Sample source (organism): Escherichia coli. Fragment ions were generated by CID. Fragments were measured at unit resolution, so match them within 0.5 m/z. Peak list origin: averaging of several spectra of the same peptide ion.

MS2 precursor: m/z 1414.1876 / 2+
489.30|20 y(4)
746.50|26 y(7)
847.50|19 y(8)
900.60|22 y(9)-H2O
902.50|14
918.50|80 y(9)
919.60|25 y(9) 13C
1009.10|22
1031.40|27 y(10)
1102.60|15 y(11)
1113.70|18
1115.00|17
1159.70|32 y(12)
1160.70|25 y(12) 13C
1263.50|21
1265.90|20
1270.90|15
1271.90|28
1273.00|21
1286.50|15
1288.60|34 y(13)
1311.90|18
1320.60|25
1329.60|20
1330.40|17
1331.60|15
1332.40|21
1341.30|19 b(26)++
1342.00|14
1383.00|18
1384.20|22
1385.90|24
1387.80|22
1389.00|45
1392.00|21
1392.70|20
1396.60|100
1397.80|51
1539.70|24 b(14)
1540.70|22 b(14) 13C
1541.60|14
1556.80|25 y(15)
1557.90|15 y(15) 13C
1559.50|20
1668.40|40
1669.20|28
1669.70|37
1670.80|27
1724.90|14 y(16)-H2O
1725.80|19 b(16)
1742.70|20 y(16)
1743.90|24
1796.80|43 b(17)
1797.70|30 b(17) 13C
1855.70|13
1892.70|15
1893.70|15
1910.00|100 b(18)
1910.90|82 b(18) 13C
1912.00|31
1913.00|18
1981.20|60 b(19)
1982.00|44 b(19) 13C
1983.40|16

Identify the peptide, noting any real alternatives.
AVNTTLNGGEQWMHEGAIATGTVINDK
Estimated probability: 0.99

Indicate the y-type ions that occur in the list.
y4, y7, y8, y9, y10, y11, y12, y13, y15 and y16.

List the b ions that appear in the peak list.
b14, b16, b17, b18, b19 and b26.

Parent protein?
Antigen 43 (flu, P39180), residues 146 to 172.